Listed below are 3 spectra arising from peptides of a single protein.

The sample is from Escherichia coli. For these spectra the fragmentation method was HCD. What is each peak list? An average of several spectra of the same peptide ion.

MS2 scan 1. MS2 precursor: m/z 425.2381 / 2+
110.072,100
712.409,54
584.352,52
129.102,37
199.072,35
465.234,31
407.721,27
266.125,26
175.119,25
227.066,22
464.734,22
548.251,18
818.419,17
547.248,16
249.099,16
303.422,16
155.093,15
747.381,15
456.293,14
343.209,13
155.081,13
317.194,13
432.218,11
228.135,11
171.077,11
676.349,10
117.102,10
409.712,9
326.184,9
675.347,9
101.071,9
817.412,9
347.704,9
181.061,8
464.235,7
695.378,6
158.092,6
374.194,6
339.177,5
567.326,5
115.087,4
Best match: HQQLPAR (prob. 99%)
What each peak is: 175.119 is y1 | 343.209 is y3 | 456.293 is y4 | 584.352 is y5 | 712.409 is y6 | 266.125 is b2 | 158.092 is y1-NH3 | 326.184 is y3-NH3 | 567.326 is y5-NH3 | 695.378 is y6-NH3 | 249.099 is b2-NH3 | 101.071 is Imm-Q | 110.072 is Imm-H

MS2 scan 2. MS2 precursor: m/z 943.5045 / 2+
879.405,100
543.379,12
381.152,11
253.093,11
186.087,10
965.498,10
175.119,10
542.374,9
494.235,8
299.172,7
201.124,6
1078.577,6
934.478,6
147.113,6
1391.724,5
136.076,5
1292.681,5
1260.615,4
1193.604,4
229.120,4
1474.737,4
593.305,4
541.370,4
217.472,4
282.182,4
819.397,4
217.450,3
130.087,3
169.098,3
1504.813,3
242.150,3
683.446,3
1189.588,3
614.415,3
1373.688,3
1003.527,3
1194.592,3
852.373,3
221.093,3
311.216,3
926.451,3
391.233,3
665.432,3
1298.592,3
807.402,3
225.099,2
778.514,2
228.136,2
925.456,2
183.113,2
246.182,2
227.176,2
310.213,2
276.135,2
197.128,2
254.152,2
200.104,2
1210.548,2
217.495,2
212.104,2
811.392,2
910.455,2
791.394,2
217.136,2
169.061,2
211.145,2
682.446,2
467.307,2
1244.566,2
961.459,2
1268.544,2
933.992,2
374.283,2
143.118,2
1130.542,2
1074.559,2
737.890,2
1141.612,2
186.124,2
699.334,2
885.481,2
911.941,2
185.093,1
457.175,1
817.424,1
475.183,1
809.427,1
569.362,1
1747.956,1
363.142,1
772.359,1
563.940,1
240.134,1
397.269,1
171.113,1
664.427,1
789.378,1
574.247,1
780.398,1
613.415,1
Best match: GQILTLADAGHYDTALVK (prob. 99%)
What each peak is: 147.113 is y1 | 246.182 is y2 | 809.427 is y7 | 1003.527 is y9 | 1074.559 is y10 | 1189.588 is y11 | 1260.615 is y12 | 1373.688 is y13 | 1474.737 is y14 | 737.890 is y14^2 | 186.087 is b2 | 299.172 is b3 | 130.087 is y1-NH3 | 169.061 is b2-NH3 | 934.478 is p-H2O^2 | 136.076 is Imm-Y

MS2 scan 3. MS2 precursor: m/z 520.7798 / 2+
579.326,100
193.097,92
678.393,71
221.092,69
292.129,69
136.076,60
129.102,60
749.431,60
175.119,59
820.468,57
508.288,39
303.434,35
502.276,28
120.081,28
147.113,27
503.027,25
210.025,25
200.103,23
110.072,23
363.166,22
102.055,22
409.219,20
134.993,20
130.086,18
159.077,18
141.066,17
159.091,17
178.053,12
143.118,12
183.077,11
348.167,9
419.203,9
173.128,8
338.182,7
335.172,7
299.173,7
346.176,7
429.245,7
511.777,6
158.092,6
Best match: GYAAVAVAYR (prob. 99%)
What each peak is: 175.119 is y1 | 338.182 is y2 | 409.219 is y3 | 508.288 is y4 | 579.326 is y5 | 678.393 is y6 | 749.431 is y7 | 820.468 is y8 | 221.092 is b2 | 292.129 is b3 | 363.166 is b4 | 158.092 is y1-NH3 | 193.097 is a2 | 335.172 is a4 | 511.777 is p-H2O^2 | 136.076 is Imm-Y

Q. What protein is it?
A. Poly-beta-1,6-N-acetyl-D-glucosamine export protein (pgaA, P69434).

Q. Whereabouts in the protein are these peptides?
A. HQQLPAR (93-99), GYAAVAVAYR (100-109), GQILTLADAGHYDTALVK (137-154).

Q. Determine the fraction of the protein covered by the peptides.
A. The coverage comes to 35 of 807 residues, or 4%.